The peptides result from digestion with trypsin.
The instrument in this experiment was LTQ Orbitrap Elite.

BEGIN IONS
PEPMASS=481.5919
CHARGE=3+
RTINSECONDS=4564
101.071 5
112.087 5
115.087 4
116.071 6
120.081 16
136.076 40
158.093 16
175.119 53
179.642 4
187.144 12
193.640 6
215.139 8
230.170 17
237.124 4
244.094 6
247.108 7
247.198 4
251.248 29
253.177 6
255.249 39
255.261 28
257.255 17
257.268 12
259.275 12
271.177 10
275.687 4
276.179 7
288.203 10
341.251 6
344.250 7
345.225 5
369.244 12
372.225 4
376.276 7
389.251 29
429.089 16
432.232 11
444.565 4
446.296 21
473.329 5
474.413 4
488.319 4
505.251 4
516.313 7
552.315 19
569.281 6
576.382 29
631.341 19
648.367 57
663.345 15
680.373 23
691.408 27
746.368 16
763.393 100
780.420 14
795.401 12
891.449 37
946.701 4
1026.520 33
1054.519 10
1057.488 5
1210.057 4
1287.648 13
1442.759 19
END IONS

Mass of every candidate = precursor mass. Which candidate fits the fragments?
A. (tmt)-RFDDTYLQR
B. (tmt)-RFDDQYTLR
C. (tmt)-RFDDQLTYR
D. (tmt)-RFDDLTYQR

B = (tmt)-RFDDQYTLR. How many b and y ions does each candidate match? 7 for A, 12 for B, 9 for C and 7 for D.

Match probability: 0.99
Matched peaks:
y1 +R: 175.119
y2 +L: 288.203
y3 +T: 389.251
y4 +Y: 552.315
y5 +Q: 680.373
y6 +D: 795.401
y8 +FD: 1057.488
b1^2 +(tmt)-R: 193.640
b3 +FD: 648.367
b4 +D: 763.393
b5 +Q: 891.449
b6 +Y: 1054.519
y1-NH3: 158.093
y2-NH3: 271.177
y3-NH3: 372.225
y5-NH3: 663.345
b2-NH3: 516.313
b3-NH3: 631.341
b4-NH3: 746.368
b7-H2O^2: 569.281
a6: 1026.520
precursor: 1442.759
internal TL-CO: 187.144
internal TL: 215.139
internal DQ: 244.094
Imm-Q: 101.071
Imm-R-NH3: 112.087
Imm-F: 120.081
Imm-Y: 136.076
whole tag: 230.170